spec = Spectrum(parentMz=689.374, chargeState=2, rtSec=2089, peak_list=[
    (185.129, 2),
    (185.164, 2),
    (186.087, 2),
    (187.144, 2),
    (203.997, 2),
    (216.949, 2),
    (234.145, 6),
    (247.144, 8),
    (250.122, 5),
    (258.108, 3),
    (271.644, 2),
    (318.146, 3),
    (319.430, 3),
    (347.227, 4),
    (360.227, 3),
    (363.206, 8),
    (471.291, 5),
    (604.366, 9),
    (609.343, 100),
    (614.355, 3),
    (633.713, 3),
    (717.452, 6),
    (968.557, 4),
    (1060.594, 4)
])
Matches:
1. IGM[+15.9949]TNQITGVISK - fairly confident
PTMs: oxidation on M3; Elemental formula: C58H104N16O20S; Monoisotopic mass: 1376.7334 Da; Bond coverage: 5 of 12; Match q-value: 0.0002; Protein's organism: Chlorobaculum tepidum; Residues the ladder does not order: I1-M3, T4-Q6, T8-V10, S12-K13
Marked peaks: 234.145 -> y2, 318.146 -> b3, 347.227 -> y3, 604.366 -> y6, 717.452 -> y7, 1060.594 -> y10

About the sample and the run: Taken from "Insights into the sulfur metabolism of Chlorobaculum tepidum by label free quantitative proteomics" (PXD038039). Taxon: Chlorobaculum tepidum TLS. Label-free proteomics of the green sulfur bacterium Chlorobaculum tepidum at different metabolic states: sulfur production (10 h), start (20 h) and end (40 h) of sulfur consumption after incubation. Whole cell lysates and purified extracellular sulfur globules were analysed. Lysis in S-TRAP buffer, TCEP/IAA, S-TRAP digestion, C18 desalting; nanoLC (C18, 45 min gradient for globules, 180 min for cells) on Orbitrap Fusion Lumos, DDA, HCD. The sample: material: extracellular sulfur globules; time: 20 hours post incubation. The protein sample was treated with trypsin for digestion. Fragmented using HCD.